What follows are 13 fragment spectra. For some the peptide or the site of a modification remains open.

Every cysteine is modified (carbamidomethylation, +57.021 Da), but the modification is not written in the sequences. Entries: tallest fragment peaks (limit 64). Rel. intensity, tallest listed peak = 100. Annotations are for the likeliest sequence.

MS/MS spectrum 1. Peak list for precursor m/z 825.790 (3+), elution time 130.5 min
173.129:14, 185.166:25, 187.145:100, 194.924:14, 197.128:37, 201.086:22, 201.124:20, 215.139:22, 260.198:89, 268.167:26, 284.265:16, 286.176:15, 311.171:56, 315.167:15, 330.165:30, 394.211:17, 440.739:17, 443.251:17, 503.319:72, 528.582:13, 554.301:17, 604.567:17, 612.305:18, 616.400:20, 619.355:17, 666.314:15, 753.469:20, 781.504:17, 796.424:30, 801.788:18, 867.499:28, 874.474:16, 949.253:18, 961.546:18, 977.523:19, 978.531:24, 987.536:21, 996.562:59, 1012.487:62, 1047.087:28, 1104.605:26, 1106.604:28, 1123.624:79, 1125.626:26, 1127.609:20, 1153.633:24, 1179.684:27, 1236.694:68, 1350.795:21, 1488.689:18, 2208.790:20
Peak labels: 260.20 -> y2 +IK, 503.32 -> y5 +GSV, 616.40 -> y6 +I, 753.47 -> y7 +H, 867.50 -> y8 +N, 1123.62 -> y10 +QQ, 1236.69 -> y11 +I, 996.56 -> y18++, 1047.09 -> y19++ +T, 1153.63 -> y21++ +VN, 268.17 -> b3 +APV, 554.30 -> b6 +NTA, 796.42 -> b8 +EL, 1012.49 -> b10 +TD, 215.14 -> y4-NH3++, 978.53 -> y9-NH3, 1106.60 -> y10-NH3, 987.54 -> y18-H2O++, 666.31 -> b7-NH3, 977.52 -> b18-H2O++, 197.13 -> int. PV, 201.09 -> int. AE, 311.17 -> int. PVN, 315.17 -> int. VNT, 330.17 -> int. LTD, 443.25 -> int. LTDL
Assignment: APVNTAELTDLLIQQNHIGSVIK picked at isotope +1 - very likely
Theoretical neutral mass: 2473.3540 Da
Explained intensity: 63%
Species: Homo sapiens

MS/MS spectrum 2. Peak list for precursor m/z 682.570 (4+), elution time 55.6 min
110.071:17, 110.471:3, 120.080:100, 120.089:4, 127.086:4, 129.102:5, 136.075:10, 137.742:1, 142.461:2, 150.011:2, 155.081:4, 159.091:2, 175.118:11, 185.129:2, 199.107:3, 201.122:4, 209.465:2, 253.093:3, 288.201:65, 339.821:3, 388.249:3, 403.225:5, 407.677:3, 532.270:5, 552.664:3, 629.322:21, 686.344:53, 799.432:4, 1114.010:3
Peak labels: 175.12 -> y1 +R, 288.20 -> y2 +L, 403.23 -> y3 +D, 532.27 -> y4 +E, 629.32 -> y5 +P, 686.34 -> y6 +G, 799.43 -> y7 +L, 127.09 -> int. GP-CO, 155.08 -> int. GP, 253.09 -> int. HD, 110.07 -> imm. H, 120.08 -> imm. F, 136.08 -> imm. Y
Assignment: YSHDFNFHINYGDLGFLGPEDLR picked at isotope +1 - very likely
Theoretical neutral mass: 2725.2561 Da
Explained intensity: 87%
Species: Homo sapiens

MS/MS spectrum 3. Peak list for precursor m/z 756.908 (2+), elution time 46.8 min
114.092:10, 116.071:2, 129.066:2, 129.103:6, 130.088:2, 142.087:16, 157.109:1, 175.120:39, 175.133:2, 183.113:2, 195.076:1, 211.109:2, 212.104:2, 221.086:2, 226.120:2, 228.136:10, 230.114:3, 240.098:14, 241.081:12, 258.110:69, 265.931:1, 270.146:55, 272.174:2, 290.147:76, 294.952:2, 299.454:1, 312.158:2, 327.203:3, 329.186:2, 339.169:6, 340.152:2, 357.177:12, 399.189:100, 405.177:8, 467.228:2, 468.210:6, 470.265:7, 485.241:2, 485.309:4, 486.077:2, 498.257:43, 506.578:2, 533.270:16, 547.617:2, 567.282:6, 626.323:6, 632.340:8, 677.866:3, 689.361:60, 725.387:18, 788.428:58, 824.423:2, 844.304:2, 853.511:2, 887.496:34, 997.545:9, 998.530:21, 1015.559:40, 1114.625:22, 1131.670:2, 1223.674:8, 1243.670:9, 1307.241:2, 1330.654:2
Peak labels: 175.12 -> y1 +R, 290.15 -> y2 +D, 405.18 -> y3 +D, 533.27 -> y4 +K, 632.34 -> y5 +V, 689.36 -> y6 +G, 788.43 -> y7 +V, 887.50 -> y8 +V, 1015.56 -> y9 +Q, 1114.63 -> y10 +V, 1243.67 -> y11 +E, 142.09 -> b1 +(ac)-V, 270.15 -> b2 +Q, 399.19 -> b3 +E, 498.26 -> b4 +V, 626.32 -> b5 +Q, 725.39 -> b6 +V, 1223.67 -> b11, 157.11 -> y1-H2O, 997.55 -> y9-H2O, 998.53 -> y9-NH3, 114.09 -> a1, 470.27 -> a4, 228.14 -> int. VQ, 230.11 -> int. QE-CO, 240.10 -> int. QE-H2O, 258.11 -> int. QE, 327.20 -> int. VQV, 339.17 -> int. QEV-H2O, 357.18 -> int. QEV, 485.24 -> int. QEVQ
Assignment: (ac)-VQEVQVVGVKDDR - near certain
Theoretical neutral mass: 1511.7944 Da
Explained intensity: 90%
Species: Homo sapiens

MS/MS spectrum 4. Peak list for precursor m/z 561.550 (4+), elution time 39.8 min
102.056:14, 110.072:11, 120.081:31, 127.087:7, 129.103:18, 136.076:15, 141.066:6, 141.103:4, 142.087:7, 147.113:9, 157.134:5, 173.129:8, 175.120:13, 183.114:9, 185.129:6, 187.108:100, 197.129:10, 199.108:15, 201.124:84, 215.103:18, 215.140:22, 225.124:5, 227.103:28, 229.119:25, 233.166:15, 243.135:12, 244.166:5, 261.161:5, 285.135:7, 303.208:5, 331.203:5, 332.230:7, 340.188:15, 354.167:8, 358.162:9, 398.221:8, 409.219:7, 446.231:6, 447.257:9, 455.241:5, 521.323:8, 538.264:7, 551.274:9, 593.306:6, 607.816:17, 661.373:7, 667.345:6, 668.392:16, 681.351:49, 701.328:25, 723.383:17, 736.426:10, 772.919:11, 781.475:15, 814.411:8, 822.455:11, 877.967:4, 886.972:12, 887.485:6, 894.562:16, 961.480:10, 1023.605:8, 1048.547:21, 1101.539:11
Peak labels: 147.11 -> y1 +K, 332.23 -> y3 +GK, 447.26 -> y4 +N(deam), 1048.55 -> y9, 593.31 -> y10++ +H, 723.38 -> y12++ +LF, 772.92 -> y13++ +V, 822.46 -> y14++ +V, 886.97 -> y15++ +E, 229.12 -> b2 +DL, 358.16 -> b3 +E, 129.10 -> y1-H2O, 877.97 -> y15-H2O++, 681.35 -> b6-H2O, 201.12 -> a2, 398.22 -> int. LFH, 102.06 -> imm. E, 110.07 -> imm. H, 120.08 -> imm. F, 136.08 -> imm. Y
Assignment: DLEIEVVLFHPNYNIN(deam)GKK - very likely
Theoretical neutral mass: 2242.1634 Da
Explained intensity: 41%
Species: Homo sapiens

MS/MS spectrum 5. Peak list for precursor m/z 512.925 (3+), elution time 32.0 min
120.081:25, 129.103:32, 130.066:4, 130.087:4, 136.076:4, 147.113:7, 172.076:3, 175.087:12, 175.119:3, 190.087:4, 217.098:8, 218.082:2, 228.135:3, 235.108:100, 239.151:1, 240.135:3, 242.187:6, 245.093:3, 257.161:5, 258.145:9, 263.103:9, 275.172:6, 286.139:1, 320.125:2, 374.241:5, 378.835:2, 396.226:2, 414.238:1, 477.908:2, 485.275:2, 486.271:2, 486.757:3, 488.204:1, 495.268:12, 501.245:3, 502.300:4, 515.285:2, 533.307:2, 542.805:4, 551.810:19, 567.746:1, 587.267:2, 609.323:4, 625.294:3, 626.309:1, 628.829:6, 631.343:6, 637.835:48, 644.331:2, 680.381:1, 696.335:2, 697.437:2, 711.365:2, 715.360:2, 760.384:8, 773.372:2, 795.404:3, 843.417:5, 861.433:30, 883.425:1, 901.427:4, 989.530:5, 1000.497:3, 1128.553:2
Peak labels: 147.11 -> y1 +K, 275.17 -> y2 +Q, 374.24 -> y3 +V, 502.30 -> y4 +Q, 631.34 -> y5 +E, 760.38 -> y6 +E, 861.43 -> y7 +T, 989.53 -> y8 +K, 495.27 -> y8++, 551.81 -> y9++ +L, 609.32 -> y10++ +D, 637.84 -> y11++ +G, 711.37 -> y12++ +F, 263.10 -> b2 +DF, 320.13 -> b3 +G, 129.10 -> y1-H2O, 130.09 -> y1-NH3, 257.16 -> y2-H2O, 258.15 -> y2-NH3, 485.28 -> y4-NH3, 843.42 -> y7-H2O, 486.76 -> y8-NH3++, 542.81 -> y9-H2O++, 628.83 -> y11-H2O++, 245.09 -> b2-H2O, 235.11 -> a2, 228.14 -> int. QV, 242.19 -> int. LK, 286.14 -> int. GDL, 414.24 -> int. GDLK, 120.08 -> imm. F
Assignment: DFGDLKTEEQVQK - near certain
Theoretical neutral mass: 1535.7468 Da
Explained intensity: 81%
Species: Homo sapiens

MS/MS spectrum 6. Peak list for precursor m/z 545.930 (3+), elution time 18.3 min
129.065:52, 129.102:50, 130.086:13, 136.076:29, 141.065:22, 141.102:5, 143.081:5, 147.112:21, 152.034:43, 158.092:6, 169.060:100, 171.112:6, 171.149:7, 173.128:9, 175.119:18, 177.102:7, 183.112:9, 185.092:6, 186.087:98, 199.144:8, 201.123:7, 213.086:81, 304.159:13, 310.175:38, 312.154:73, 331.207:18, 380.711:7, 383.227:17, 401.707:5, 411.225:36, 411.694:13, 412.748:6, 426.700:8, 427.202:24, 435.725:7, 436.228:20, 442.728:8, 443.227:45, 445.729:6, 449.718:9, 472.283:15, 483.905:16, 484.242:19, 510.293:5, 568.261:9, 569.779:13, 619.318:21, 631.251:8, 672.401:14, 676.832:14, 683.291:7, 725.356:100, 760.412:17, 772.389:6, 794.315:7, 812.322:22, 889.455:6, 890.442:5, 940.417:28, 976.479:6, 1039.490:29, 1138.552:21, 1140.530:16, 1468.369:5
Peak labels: 147.11 -> y1 +K, 310.18 -> y2 +Y, 568.26 -> y4 +EE, 683.29 -> y5 +D, 812.32 -> y6 +E, 940.42 -> y7 +K, 1039.49 -> y8 +V, 1138.55 -> y9 +V, 569.78 -> y9++, 619.32 -> y10++ +V, 676.83 -> y11++ +D, 725.36 -> y12++ +P, 483.91 -> y12+++, 186.09 -> b2 +GQ, 129.10 -> y1-H2O, 130.09 -> y1-NH3, 794.32 -> y6-H2O, 169.06 -> b2-NH3, 158.09 -> a2, 171.15 -> int. VV-CO, 185.09 -> int. PD-CO, 199.14 -> int. VV, 213.09 -> int. PD, 312.15 -> int. PDV, 411.23 -> int. PDVV, 510.29 -> int. PDVVV, 136.08 -> imm. Y, 484.24 -> y12+++ isotope
Assignment: GQPDVVVKEDEEYK picked at isotope +1 - very likely; alternatively GQ(deam)PDVVVKEDEEYK - long shot
Either deamidation, or the instrument picked a heavier isotope.
Theoretical neutral mass: 1633.7835 Da
Explained intensity: 64%
Species: Homo sapiens

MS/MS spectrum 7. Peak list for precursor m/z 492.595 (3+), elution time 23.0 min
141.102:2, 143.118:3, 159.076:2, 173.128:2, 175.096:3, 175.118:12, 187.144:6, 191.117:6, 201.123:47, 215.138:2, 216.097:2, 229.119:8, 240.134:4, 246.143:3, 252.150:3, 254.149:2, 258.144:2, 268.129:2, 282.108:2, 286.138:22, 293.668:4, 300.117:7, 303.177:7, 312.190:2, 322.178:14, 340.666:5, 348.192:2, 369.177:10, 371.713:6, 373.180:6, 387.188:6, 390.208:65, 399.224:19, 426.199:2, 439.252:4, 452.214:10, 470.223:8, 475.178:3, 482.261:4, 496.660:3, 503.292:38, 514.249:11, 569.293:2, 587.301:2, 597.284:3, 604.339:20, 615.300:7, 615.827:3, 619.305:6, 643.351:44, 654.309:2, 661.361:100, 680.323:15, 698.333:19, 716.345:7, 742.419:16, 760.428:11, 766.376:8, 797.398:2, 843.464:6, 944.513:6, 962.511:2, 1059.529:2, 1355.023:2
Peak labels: 175.12 -> y1 +R, 303.18 -> y2 +Q, 390.21 -> y3 +S, 503.29 -> y4 +L, 252.15 -> y4++, 604.34 -> y5 +T, 661.36 -> y6 +G, 760.43 -> y7 +V, 399.22 -> b3 +(ac)-DIK, 514.25 -> b4 +D, 615.30 -> b5 +T, 716.35 -> b6 +T, 587.30 -> b11++, 373.18 -> y3-NH3, 293.67 -> y5-H2O++, 643.35 -> y6-H2O, 322.18 -> y6-H2O++, 742.42 -> y7-H2O, 371.71 -> y7-H2O++, 843.46 -> y8-H2O, 944.51 -> y9-H2O, 597.28 -> b5-H2O, 698.33 -> b6-H2O, 797.40 -> b7-H2O, 159.08 -> int. GT, 173.13 -> int. TV-CO, 187.14 -> int. TL-CO, 201.12 -> int. TV, 215.14 -> int. TL, 216.10 -> int. SQ, 240.13 -> int. TVG-H2O, 258.14 -> int. TVG
Assignment: (ac)-DIKDTTVGTLSQR - very likely; alternatively (ac)-DKIDTTVGTLSQR - long shot
The peaks leave doubt about the order of one residue pair.
Theoretical neutral mass: 1474.7627 Da
Explained intensity: 76%
Species: Homo sapiens

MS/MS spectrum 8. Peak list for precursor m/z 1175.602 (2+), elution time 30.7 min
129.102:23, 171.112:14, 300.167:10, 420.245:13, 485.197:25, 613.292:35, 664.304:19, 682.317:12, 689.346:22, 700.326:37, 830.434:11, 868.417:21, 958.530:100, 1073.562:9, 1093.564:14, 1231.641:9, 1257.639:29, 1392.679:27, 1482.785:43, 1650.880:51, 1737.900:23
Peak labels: 420.25 -> y4, 689.35 -> y7 +PGD, 958.53 -> y9 +LR, 1073.56 -> y10 +D, 1257.64 -> y12 +PS, 1482.79 -> y14 +PK, 1650.88 -> y16 +PA, 1737.90 -> y17 +S, 485.20 -> b5, 613.29 -> b6 +K, 700.33 -> b7 +S, 868.42 -> b9 +PA, 1093.56 -> b11 +PK, 1392.68 -> b14 +PSD, 129.10 -> y1-H2O, 682.32 -> b7-H2O, 171.11 -> a2, 300.17 -> int. GNK
Assignment: TPDGNKSPAPKPSDLRPGDVSSK - very likely
Theoretical neutral mass: 2349.1925 Da
Explained intensity: 93%
Species: Homo sapiens

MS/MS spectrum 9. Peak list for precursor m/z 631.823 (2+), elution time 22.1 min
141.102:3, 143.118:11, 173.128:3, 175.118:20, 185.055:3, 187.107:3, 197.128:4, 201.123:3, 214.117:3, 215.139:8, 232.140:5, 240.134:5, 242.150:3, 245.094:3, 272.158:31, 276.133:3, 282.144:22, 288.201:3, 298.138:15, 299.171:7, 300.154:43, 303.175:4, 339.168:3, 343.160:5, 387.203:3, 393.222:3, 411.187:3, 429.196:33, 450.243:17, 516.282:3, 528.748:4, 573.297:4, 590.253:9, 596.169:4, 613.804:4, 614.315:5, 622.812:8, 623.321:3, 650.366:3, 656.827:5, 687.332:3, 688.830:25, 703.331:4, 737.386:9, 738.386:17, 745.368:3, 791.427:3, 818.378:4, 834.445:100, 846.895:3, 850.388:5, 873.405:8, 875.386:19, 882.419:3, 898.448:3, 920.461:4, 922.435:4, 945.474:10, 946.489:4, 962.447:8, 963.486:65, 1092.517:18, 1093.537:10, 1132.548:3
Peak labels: 175.12 -> y1 +R, 303.18 -> y2 +Q, 450.24 -> y3 +F, 650.37 -> y5 +SI, 737.39 -> y6 +S, 834.45 -> y7 +P, 963.49 -> y8 +E, 1092.52 -> y9 +E, 300.15 -> b2 +(ac)-KE, 429.20 -> b3 +E, 945.47 -> y8-H2O, 282.14 -> b2-H2O, 411.19 -> b3-H2O, 298.14 -> b5-H2O++, 143.12 -> a1, 272.16 -> a2, 622.81 -> p-H2O++, 173.13 -> int. SI-CO, 201.12 -> int. SI, 276.13 -> int. FQ
Assignment: (ac)-KEEPSSIFQR - very likely; alternatively K(ac)EEPSSIFQR - long shot
The doubt is over which residue is modified.
Theoretical neutral mass: 1261.6303 Da
Explained intensity: 65%
Species: Homo sapiens

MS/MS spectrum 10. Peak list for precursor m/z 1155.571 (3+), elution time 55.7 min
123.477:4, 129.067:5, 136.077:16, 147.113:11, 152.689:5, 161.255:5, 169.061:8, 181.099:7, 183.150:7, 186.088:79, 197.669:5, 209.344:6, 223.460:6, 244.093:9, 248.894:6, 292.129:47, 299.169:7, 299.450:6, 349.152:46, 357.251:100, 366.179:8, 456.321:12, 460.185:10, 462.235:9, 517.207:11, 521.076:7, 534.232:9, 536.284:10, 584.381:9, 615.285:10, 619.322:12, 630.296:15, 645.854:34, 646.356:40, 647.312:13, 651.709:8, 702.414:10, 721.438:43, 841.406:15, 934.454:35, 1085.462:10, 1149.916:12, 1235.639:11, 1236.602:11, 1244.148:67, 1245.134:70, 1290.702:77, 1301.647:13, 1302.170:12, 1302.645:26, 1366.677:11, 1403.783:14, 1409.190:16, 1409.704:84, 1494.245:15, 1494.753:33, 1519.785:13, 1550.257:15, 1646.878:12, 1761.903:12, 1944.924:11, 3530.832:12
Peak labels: 147.11 -> y1 +K, 357.25 -> y3 +PI, 456.32 -> y4 +V, 584.38 -> y5 +Q, 721.44 -> y6 +H, 1290.70 -> y11, 645.85 -> y11++, 1403.78 -> y12 +L, 1646.88 -> y14 +QD, 1761.90 -> y15 +D, 1244.15 -> y22++, 1301.65 -> y23++ +D, 1409.19 -> y25++ +SQ, 1494.25 -> y27++ +GL, 186.09 -> b2 +GQ, 349.15 -> b3 +Y, 534.23 -> b5 +QG, 647.31 -> b6 +L, 1235.64 -> y22-NH3++, 169.06 -> b2-NH3, 460.19 -> b4-NH3, 517.21 -> b5-NH3, 630.30 -> b6-NH3, 619.32 -> a6, 244.09 -> int. QD, 292.13 -> int. QY, 462.24 -> int. YQGL, 136.08 -> imm. Y, 646.36 -> y11++ isotope, 1409.70 -> y25++ isotope, 1494.75 -> y27++ isotope
Assignment: GQYQGLSQDPNSLSNLDQDLPNNMIHQVPIK picked at isotope +1 - likely; alternatively GQYQGLSQ(deam)DPNSLSNLDQDLPNNMIHQVPIK - long shot
Species: Homo sapiens

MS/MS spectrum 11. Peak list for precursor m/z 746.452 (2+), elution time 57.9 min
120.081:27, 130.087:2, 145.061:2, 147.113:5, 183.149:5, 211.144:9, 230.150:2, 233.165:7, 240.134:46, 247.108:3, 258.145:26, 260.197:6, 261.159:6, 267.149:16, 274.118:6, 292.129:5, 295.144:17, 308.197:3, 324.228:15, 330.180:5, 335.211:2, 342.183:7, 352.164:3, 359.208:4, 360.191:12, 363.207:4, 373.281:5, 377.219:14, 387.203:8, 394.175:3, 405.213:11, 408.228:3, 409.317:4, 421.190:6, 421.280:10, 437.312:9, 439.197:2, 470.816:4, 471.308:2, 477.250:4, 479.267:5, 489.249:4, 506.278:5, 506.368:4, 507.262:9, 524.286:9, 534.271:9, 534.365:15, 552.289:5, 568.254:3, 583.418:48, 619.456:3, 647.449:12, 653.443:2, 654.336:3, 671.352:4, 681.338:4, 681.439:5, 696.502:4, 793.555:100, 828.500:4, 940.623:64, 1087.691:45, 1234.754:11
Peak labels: 147.11 -> y1 +K, 260.20 -> y2 +I, 373.28 -> y3 +L, 583.42 -> y5 +PL, 696.50 -> y6 +L, 793.56 -> y7 +P, 940.62 -> y8 +F, 470.82 -> y8++, 1087.69 -> y9 +F, 1234.75 -> y10 +F, 145.06 -> b2 +GS, 258.15 -> b3 +L, 405.21 -> b4 +F, 130.09 -> y1-NH3, 240.13 -> b3-H2O, 387.20 -> b4-H2O, 534.27 -> b5-H2O, 681.34 -> b6-H2O, 230.15 -> a3, 377.22 -> a4, 183.15 -> int. PL-CO, 211.14 -> int. PL, 233.17 -> int. LF-CO, 261.16 -> int. LF, 267.15 -> int. FF-CO, 295.14 -> int. FF, 308.20 -> int. PLP, 324.23 -> int. LPL, 408.23 -> int. LFF, 421.28 -> int. PLPL, 437.31 -> int. LPLL, 534.37 -> int. PLPLL, 647.45 -> int. PLPLLI, 120.08 -> imm. F
Assignment: GSLFFFPLPLLIK - near certain
Theoretical neutral mass: 1490.8901 Da
Explained intensity: 81%
Species: Homo sapiens

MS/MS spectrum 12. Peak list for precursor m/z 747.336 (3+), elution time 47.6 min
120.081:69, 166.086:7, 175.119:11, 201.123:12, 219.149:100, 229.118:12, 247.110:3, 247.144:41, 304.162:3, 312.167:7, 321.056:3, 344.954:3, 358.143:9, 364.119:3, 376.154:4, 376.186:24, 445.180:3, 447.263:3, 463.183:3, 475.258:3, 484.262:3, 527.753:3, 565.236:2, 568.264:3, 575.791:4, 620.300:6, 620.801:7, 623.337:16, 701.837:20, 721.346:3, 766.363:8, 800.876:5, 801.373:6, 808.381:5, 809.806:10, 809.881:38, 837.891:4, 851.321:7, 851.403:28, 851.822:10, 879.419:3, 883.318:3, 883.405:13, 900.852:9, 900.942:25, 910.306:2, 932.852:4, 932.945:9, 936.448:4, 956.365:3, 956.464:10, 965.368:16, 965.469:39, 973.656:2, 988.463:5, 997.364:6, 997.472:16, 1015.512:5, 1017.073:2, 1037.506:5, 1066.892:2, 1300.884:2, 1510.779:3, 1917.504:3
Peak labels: 175.12 -> y1 +R, 304.16 -> y2 +E, 623.34 -> y4 +YR, 312.17 -> y4++, 527.75 -> y8++, 620.30 -> y10++ +NA, 247.14 -> b2 +FV, 376.19 -> b3 +E, 475.26 -> b4 +V, 219.15 -> a2, 447.26 -> a4, 201.12 -> int. VE-CO, 229.12 -> int. VE, 247.11 -> int. VM(ox), 358.14 -> int. EVM(ox)-H2O, 364.12 -> int. M(ox)SE, 376.15 -> int. EVM(ox), 463.18 -> int. EVM(ox)S, 120.08 -> imm. F, 620.80 -> y10++ isotope
Assignment: FVEVM(ox)SEYNATQSDYRER - very likely
Theoretical neutral mass: 2238.9852 Da
Explained intensity: 48%
Species: Homo sapiens

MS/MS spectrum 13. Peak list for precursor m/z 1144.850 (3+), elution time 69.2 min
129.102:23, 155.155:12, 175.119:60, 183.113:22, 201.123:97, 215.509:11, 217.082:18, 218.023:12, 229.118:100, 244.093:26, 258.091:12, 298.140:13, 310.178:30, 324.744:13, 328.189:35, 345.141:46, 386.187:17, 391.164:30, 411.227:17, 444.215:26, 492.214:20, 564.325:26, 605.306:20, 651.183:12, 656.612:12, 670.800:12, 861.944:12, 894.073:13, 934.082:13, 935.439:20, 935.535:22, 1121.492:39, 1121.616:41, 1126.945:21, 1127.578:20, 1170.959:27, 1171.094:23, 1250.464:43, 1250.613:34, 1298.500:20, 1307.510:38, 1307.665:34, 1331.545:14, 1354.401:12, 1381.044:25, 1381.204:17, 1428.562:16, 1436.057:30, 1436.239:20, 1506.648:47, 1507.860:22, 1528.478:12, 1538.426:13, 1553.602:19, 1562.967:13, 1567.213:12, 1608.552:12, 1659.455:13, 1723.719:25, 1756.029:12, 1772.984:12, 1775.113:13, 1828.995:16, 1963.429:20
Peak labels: 175.12 -> y1 +R, 229.12 -> b2 +EV, 328.19 -> b3 +V, 310.18 -> b3-H2O, 411.23 -> b4-H2O, 201.12 -> a2, 345.14 -> int. TDQ, 386.19 -> int. PCK, 391.16 -> int. DQF
Assignment: EVVTDQFLCSGTQEDESPCKGESGGAVFLER picked at isotope +1 - toss-up

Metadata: The sample was sourced from Homo sapiens. The digestion used trypsin. Precursor fragmentation: HCD.